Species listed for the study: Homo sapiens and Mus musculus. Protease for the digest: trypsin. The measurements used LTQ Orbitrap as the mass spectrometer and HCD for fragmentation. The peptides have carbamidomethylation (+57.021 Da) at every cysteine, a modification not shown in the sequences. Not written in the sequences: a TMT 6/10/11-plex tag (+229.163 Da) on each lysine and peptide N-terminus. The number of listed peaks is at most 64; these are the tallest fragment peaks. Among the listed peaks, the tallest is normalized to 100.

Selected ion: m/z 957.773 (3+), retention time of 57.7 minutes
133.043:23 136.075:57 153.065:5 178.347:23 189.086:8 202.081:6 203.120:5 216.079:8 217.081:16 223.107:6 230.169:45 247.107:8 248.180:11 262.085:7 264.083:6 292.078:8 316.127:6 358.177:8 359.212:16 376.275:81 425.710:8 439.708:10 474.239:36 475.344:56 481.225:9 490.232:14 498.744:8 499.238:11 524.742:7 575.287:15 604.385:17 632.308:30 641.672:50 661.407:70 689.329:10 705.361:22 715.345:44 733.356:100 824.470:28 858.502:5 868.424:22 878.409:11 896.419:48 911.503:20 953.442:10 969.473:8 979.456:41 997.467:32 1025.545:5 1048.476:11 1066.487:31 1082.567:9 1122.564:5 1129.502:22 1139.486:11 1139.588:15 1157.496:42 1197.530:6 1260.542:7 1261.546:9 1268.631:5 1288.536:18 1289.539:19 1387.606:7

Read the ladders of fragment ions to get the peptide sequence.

For the precursor at m/z 957.773 in charge state 3+, the neutral mass is 2870.297 Da.

Series: y; read from: C-terminus; start: water plus a proton (19.018):
y1 376.275: +357.257 = K(+229.16)
y2 475.344: +99.069 = V
y3 604.385: +129.041 = E
y4 661.407: +57.022 = G
y5 824.470: +163.063 = Y
y6 911.503: +87.033 = S
y7 1025.545: +114.042 = N
y8 1082.567: +57.022 = G
y9 1139.588: +57.021 = G
y10 1268.631: +129.043 = E
From the last y ion to the intact peptide (MH+): 1602.67 = a gap, left open

Beginning at a proton (1.007), read the b ions from the N-terminus:
b1 359.212: +358.205 = E with the terminal +229.16
b2 474.239: +115.027 = D
b3 575.287: +101.048 = T
b4 632.308: +57.021 = G
b5 733.356: +101.048 = T
b6 896.419: +163.063 = Y
b7 997.467: +101.048 = T
b8 1157.496: +160.029 = C(+57.02)
b9 1288.536: +131.040 = M
b10 1387.606: +99.070 = V

From b 1387.606, y 1268.631 and the neutral mass: 216.07 = maybe D + T, or E + S; order not shown

Sequence with mass gaps: EDTGTYTCMV[gap 216.07]EGGNSYGEVK.

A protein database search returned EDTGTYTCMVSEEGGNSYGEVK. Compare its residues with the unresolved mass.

SE accounts for the 216.07 gap (calc. 216.075).
Total: 2870.299 Da calculated, 2870.297 Da from the precursor.

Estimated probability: 99%
Annotated peaks: y1 (376.275), y2 (475.344), y3 (604.385), y4 (661.407), y5 (824.470), y6 (911.503), y7 (1025.545), y8 (1082.567), y9 (1139.588), y10 (1268.631), b1 (359.212), b2 (474.239), b3 (575.287), b4 (632.308), b5 (733.356), b6 (896.419), b7 (997.467), b8 (1157.496), b9 (1288.536), b10 (1387.606), y9-NH3 (1122.564), b5-H2O (715.345), b6-H2O (878.409), b7-H2O (979.456), b8-H2O (1139.486), a5 (705.361), a6 (868.424), a7 (969.473), a8 (1129.502), a9 (1260.542), int. DT-CO (189.086), int. NS (202.081), int. DT (217.081), int. TC (262.085), int. CM-CO (264.083), int. CM (292.078), int. GGNS (316.127), Imm-C(cam) (133.043), Imm-Y (136.075), whole tag (230.169), a9 M+1 (1261.546), b9 M+1 (1289.539)